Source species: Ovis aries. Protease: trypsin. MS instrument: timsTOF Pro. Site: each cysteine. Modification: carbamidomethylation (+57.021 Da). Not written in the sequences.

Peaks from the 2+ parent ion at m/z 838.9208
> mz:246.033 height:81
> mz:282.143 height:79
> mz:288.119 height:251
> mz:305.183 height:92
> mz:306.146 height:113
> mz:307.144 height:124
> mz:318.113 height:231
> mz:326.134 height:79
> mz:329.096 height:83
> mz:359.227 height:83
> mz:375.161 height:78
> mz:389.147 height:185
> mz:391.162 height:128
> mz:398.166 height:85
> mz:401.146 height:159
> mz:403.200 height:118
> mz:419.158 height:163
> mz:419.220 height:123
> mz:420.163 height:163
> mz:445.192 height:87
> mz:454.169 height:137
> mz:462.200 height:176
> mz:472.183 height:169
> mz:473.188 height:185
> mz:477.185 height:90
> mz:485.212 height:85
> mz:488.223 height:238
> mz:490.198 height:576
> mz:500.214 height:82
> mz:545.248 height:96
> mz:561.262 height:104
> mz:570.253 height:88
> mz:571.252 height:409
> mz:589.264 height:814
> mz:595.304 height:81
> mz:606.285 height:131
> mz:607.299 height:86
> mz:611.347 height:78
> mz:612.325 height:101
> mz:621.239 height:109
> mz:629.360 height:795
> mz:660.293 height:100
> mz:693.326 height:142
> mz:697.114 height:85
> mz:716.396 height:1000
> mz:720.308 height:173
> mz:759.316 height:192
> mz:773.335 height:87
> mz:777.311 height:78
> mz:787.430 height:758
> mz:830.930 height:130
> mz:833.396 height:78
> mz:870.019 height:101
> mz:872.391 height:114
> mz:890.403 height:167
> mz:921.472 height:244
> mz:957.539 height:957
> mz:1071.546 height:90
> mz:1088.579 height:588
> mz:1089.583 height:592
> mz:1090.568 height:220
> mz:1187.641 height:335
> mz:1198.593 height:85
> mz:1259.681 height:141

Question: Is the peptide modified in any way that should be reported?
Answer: The answer is no.

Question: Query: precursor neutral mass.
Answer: Neutral mass: 1675.827 Da; formula: (m/z − 1.00728) × 2.

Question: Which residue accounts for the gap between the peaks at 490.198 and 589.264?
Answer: A residue mass of 99.068, that of valine (V), matches the observed gap of 99.066.

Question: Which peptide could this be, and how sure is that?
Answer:
#1 TADMAVMGLASPLNTGK - firm

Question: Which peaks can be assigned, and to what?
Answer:
288.119  b3
305.183  y3
318.113  ADM internal
389.147  ADMA internal
391.162  a4
401.146  b4-H2O
419.158  b4
419.220  y4
462.200  a5
472.183  b5-H2O
490.198  b5
571.252  b6-H2O
589.264  b6
611.347  y6-H2O
612.325  y6-NH3
629.360  y6
716.396  y7
720.308  b7
759.316  b8-H2O
787.430  y8
872.391  b9-H2O
890.403  b9
957.539  y10
1071.546  y11-NH3
1088.579  y11
1089.583  y11 isotope
1187.641  y12

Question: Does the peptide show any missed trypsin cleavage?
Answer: No.

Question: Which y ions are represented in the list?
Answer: y3, y4, y6, y7, y8, y10, y11 and y12.

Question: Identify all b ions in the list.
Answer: b3, b4, b5, b6, b7 and b9.